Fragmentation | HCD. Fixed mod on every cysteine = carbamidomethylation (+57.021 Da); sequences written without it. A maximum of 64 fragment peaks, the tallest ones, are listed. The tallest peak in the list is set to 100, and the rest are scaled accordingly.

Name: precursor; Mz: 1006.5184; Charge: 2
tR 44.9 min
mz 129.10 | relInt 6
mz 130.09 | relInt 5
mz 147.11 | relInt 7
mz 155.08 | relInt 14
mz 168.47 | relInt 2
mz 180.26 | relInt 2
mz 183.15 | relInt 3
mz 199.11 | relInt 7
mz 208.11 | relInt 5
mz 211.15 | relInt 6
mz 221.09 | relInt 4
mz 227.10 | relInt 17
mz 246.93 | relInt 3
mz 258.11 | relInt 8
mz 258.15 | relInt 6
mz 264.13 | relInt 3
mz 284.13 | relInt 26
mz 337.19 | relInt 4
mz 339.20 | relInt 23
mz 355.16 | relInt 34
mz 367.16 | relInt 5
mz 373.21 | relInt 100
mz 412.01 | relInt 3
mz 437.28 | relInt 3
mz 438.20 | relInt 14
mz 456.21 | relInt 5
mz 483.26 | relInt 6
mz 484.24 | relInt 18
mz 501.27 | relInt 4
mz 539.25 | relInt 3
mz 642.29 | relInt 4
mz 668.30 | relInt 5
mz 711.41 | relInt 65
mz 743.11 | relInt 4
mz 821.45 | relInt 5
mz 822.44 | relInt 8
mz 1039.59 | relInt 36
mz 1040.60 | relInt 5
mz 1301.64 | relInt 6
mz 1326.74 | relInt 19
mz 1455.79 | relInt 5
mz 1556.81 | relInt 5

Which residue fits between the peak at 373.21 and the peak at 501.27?
The residue matching the gap of 128.06 is glutamine (Q), residue mass 128.06.

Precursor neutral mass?
Applying (m/z − 1.00728) × 2 yields 2011.022 Da.

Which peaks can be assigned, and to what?
y1 +K (147.11), y3 +PE (373.21), y4 +Q (501.27), y6 +PL (711.41), y9 +SLQ (1039.59), y12 +SSI (1326.74), b2 +PG (155.08), b3 +E (284.13), b4 +A (355.16), b5 +T (456.21), b13 (1301.64), y1-H2O (129.10), y1-NH3 (130.09), y2-H2O (258.15), y4-H2O (483.26), y4-NH3 (484.24), y7-H2O (821.45), y7-NH3 (822.44), b5-H2O (438.20), b6-H2O (539.25), b7-H2O (668.30), int. PL-CO (183.15), int. PE-CO (199.11), int. PL (211.15), int. PE (227.10), int. GEA (258.11), int. LQP (339.20)

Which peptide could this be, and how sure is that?
PGEATTESSISLQPLQPEK
Probability: 99%

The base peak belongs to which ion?
m/z 373.21 is due to y3, that is, the last 3 residues (PEK), charge 1+.

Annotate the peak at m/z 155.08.
The m/z 155.08 peak is b2, meaning the first 2 residues (PG), charge 1+.

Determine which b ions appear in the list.
b2, b3, b4, b5 and b13.

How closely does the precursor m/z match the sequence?
The error is +5.6 ppm relative to the theoretical m/z of 1006.5128.